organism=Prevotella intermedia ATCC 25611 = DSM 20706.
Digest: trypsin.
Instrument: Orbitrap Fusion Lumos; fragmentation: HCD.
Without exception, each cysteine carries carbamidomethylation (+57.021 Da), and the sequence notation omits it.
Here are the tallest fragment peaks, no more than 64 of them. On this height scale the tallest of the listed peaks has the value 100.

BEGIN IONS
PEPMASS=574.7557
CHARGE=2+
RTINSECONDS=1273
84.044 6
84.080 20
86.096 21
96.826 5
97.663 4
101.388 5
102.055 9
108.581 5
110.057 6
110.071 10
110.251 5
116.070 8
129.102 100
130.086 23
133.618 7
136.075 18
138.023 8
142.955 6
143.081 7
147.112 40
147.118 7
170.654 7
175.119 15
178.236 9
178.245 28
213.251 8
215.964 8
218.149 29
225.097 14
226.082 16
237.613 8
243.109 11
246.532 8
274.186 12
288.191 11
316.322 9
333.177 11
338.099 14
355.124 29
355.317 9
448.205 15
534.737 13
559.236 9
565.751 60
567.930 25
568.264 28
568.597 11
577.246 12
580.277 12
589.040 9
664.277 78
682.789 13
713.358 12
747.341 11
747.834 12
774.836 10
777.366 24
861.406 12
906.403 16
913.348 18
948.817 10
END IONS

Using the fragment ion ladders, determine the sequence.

The precursor, m/z 574.7557 with charge state 2+, has neutral mass 1147.497 Da.

y series (read from the C-terminus; start 19.018, water plus a proton):
y1 147.112: +128.094 = K
y2 218.149: +71.037 = A
y3 333.177: +115.028 = D
y4 448.205: +115.028 = D
y5 577.246: +129.041 = E
y6 664.277: +87.031 = S
y7 777.366: +113.089 = L/I
y8 906.403: +129.037 = E
Mass difference, last y ion to MH+: 242.10 = possibly N + Q

Together the steps give <gap 242.10>ELSEDDAK, with each open stretch written as its mass. Leu and Ile weigh the same, so both are written L.

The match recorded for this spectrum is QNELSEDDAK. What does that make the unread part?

242.10: QN, 242.102 by calculation
Calculated mass 1147.499 Da; observed 1147.497 Da.

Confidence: secure
Fragment annotation: Imm-E-H2O = 84.044, Imm-K-NH3 = 84.080, Imm-L/I = 86.096, Imm-E = 102.055, y1-H2O = 129.102, y1-NH3 = 130.086, y1 = 147.112, y2 = 218.149, b2-H2O = 225.097, b2-NH3 = 226.082, b2 = 243.109, y3 = 333.177, b3-NH3 = 355.124, y4 = 448.205, y5-H2O = 559.236, parent-H2O^2 = 565.751, y5 = 577.246, y6 = 664.277, y7 = 777.366, y8 = 906.403, b8-H2O = 913.348